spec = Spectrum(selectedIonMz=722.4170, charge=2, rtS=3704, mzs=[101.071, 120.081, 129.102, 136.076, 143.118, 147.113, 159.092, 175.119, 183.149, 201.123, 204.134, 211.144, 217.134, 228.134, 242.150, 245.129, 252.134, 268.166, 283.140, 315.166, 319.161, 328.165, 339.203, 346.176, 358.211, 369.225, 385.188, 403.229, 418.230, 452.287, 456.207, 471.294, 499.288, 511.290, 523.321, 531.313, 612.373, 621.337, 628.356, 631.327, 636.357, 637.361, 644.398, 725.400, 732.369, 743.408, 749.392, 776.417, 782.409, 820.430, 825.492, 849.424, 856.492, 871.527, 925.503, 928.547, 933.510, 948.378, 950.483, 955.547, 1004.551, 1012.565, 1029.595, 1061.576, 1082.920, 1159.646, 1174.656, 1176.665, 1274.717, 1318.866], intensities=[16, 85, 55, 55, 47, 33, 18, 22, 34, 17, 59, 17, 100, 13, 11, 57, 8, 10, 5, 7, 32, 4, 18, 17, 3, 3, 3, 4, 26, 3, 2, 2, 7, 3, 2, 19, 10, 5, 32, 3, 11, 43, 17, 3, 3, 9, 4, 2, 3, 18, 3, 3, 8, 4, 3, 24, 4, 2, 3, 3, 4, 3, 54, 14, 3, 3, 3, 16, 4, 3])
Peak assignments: imm Q 101.071 | imm F 120.081 | y1-H2O 129.102 | a2 143.118 | y1 147.113 | internal IP-CO 183.149 | y2 204.134 | internal IP 211.144 | internal PF-CO 217.134 | internal QV 228.134 | internal PF 245.129 | b3 268.166 | y3 319.161 | internal PFT-H2O 328.165 | internal PFT 346.176 | internal IPF 358.211 | y4 418.230 | y5 531.313 | y12-H2O 2+ 628.356 | y12 2+ 637.361 | y6 644.398 | y8 871.527 | y9 928.547 | y10-NH3 1012.565 | y10 1029.595 | y11-NH3 1159.646 | y11 1176.665
Assignment: GIPFTGQVLLVDGK
Certainty: secure, 99%
Calculated monoisotopic mass: 1442.8133 Da; Mass error: +4.2 ppm; Share of listed intensity explained: 72%; Bonds covered: 11 of 13; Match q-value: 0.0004; Precursor neutral mass: 1442.819 Da; Order not shown by the fragments: G1-I2, Q7-V8
Likely also present: ATPLGAIAQFAAQGK (2+, m/z 722.40): y4 403.229 | b6 511.290 | y6 621.337 | y7 749.392 | y8 820.430 | y9 933.510 | y10 1004.551 | y11 1061.576 | y12 1174.656

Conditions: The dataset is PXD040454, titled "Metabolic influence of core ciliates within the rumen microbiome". Organism of origin: Capra hircus. Conditions of this sample: material: rumen fluid. Digestion enzyme: trypsin. The mass spectrometer was Q Exactive HF.